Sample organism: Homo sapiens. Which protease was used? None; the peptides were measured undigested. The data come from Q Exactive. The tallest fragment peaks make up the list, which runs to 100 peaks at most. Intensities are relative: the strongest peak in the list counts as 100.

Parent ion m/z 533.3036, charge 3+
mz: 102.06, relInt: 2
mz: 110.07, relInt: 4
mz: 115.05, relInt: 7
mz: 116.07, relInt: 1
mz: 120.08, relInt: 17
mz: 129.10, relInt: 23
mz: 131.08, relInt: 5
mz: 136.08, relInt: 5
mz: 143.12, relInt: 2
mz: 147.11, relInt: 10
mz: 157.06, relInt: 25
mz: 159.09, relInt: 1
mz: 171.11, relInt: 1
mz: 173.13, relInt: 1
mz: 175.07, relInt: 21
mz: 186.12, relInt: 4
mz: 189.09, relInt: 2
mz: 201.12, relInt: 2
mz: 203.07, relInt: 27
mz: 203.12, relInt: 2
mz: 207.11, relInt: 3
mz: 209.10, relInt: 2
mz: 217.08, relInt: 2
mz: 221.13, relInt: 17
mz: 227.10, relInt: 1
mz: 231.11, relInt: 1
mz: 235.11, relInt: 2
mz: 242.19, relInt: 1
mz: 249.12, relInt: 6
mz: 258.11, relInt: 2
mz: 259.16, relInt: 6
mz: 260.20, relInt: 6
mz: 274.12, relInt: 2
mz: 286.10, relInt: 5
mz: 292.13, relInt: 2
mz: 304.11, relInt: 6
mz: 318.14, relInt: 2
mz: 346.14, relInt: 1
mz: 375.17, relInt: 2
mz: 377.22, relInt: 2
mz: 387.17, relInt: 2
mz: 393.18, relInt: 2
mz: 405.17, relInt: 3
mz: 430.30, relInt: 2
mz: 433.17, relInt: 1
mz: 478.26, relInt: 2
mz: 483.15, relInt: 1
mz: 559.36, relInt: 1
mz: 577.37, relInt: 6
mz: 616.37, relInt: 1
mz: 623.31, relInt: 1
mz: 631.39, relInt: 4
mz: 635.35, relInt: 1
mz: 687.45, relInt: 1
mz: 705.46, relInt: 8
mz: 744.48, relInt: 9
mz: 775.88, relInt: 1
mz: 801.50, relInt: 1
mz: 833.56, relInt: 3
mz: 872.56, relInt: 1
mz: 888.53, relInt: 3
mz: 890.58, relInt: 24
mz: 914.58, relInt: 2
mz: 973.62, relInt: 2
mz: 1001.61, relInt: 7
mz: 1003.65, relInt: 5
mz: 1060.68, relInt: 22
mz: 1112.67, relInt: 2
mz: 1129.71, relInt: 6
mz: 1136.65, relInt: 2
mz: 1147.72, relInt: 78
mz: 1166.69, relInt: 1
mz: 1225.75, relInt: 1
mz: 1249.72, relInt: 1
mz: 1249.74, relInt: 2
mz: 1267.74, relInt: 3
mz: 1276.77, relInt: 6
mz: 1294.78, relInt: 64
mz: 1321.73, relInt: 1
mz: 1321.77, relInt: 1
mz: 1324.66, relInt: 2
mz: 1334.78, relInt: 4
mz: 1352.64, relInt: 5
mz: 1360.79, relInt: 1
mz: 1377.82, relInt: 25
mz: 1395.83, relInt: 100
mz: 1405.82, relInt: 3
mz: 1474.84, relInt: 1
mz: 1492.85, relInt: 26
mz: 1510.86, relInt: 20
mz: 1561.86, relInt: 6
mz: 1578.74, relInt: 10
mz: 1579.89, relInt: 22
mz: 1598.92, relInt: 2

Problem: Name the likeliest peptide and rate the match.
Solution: SDTFSGIGKKFGLLK
Confidence: 0.99

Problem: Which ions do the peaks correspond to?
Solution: immonium F (120.08), y(1)-H2O (129.10), internal-GI-CO (143.12), y(1) (147.11), internal-GI (171.11), a(2) (175.07), internal-GK (186.12), internal-DT-CO (189.09), b(2) (203.07), internal-FS-CO (207.11), internal-DT (217.08), internal-TF-CO (221.13), internal-TF-H2O (231.11), internal-FS (235.11), y(2)-H2O (242.19), internal-TF (249.12), y(2) (260.20), internal-FSG-H2O (274.12), b(3)-H2O (286.10), internal-FSG (292.13), b(3) (304.11), internal-TFSG (393.18), y(4) (430.30), b(4)-H2O (433.17), y(5) (577.37), y(6) (705.46), y(7) (833.56), y(8) (890.58), y(10) (1060.68), y(11)-H2O (1129.71), y(11) (1147.72), y(12)-H2O (1276.77), y(12) (1294.78), y(13)-H2O (1377.82), y(13) (1395.83), y(14)-H2O (1492.85), y(14) (1510.86)

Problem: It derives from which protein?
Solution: Adipogenesis regulatory factor (ADIRF, Q15847), residues 62 to 76.

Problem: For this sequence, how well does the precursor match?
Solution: The calculated value is m/z 533.3031, and the resulting error is +0.9 ppm.

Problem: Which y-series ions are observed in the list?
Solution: y1, y2, y4, y5, y6, y7, y8, y10, y11, y12, y13 and y14.